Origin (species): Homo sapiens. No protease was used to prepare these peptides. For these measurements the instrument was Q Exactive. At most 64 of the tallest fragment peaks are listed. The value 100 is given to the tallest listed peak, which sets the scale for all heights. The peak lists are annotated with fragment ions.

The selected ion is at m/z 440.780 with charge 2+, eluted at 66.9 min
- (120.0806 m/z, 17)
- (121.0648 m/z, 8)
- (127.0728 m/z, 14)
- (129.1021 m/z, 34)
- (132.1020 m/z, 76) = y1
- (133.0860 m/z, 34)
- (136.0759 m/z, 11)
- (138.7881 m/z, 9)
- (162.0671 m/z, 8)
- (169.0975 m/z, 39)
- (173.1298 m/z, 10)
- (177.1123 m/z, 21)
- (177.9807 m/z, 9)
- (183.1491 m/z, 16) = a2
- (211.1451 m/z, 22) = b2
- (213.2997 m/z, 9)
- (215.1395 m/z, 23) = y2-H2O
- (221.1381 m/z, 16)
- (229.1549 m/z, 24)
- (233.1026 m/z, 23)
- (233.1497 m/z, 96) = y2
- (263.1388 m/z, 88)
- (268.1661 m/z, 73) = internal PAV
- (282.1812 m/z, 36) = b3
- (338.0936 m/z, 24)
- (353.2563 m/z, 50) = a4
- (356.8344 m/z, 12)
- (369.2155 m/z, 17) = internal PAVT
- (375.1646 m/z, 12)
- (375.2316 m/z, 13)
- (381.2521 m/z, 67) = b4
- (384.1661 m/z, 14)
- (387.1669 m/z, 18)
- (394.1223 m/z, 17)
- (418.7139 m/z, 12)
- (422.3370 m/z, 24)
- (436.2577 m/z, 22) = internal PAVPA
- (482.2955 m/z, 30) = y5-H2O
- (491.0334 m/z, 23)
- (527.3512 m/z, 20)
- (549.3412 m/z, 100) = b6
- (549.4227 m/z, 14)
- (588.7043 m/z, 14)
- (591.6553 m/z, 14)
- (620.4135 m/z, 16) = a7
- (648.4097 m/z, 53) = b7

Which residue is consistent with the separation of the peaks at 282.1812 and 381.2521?
The step is 99.0709; valine (V) has residue mass 99.0684 and matches it.

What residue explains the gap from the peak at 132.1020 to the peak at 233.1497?
The match is threonine (T): gap 101.0477, residue mass 101.0477.

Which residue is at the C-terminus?
L/I (leucine or isoleucine).

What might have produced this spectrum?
{"LPAVPAVTL": 0.98}

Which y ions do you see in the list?
y1 and y2.

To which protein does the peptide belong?
Pyridoxal-dependent decarboxylase domain-containing protein 1 (PDXDC1, Q6P996), residues 305 to 313; it is shared, with other genes numbering 1.